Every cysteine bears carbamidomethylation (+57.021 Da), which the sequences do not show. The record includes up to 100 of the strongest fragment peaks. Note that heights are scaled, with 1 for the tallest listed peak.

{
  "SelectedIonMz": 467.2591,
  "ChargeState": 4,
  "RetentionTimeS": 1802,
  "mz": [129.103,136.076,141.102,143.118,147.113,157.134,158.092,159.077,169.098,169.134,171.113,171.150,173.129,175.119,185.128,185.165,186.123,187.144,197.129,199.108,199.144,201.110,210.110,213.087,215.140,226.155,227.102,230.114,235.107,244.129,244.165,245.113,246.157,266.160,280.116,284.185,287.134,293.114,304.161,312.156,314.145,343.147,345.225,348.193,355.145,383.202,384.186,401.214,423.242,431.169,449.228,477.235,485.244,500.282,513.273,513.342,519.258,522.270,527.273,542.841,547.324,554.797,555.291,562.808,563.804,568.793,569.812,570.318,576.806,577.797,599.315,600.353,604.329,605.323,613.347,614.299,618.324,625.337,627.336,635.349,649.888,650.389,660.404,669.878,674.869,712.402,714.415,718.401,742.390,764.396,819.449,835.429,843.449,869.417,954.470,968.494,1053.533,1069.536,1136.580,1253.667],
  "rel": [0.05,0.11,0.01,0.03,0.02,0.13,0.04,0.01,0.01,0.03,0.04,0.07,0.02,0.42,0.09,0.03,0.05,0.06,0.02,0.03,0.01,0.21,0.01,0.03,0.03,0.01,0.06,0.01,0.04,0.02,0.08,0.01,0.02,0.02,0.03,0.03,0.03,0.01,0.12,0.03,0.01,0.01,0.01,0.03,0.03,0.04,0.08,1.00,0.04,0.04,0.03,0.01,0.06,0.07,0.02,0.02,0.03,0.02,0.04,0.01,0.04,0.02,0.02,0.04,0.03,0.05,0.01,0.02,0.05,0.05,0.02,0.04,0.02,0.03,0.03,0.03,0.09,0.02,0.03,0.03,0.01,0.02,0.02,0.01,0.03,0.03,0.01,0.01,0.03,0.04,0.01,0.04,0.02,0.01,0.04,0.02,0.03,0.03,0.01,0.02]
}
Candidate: LAYEHKPDVVTLVPER (low); IAYEHKPDVVTLVPER (low)
Ions assigned, assuming the first: y1 175.119 | y2 304.161 | y3 401.214 | y3^2 201.110 | y4 500.282 | y6 714.415 | b2 185.128 | b3 348.193 | b4 477.235 | b5 614.299 | b6 742.390 | b8 954.470 | b9 1053.533 | b9^2 527.273 | b10^2 576.806 | b11 1253.667 | b11^2 627.336 | y1-NH3 158.092 | y2-NH3 287.134 | y3-H2O 383.202 | y3-NH3 384.186 | b11-H2O^2 618.324 | b12-H2O^2 674.869 | a2 157.134 | internal-VP-CO 169.134 | internal-VV-CO 171.150 | internal-TL-CO 187.144 | internal-VP 197.129 | internal-PE-CO 199.108 | internal-VV 199.144 | internal-PD 213.087 | internal-TL 215.140 | internal-KP 226.155 | internal-PE 227.102 | internal-AY 235.107 | internal-HK 266.160 | internal-YE 293.114 | internal-PDV 312.156 | immonium Y 136.076
Probable co-eluting peptide: VAELFEAR (2+, m/z 467.75): b2 171.113 | y2 246.157 | y4 522.270 | y5 635.349 | y6 764.396 | y7 835.429

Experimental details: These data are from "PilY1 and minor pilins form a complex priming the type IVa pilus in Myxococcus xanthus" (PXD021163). Organism: Myxococcus xanthus DK 1622. The study asks how PilY1 and four minor pilins contribute to type IVa pilus extension in Myxococcus xanthus. Label-free proteomics was used on whole-cell extracts of cells grown on CTT agar and on pull-downs of tagged PilY1.3 or PilW3 against tagged GFP controls, to find interaction partners within the pilus machine. Conditions of this sample: strain: DK1622 derivative. Proteolysis: trypsin. Note that the instrument was Q Exactive.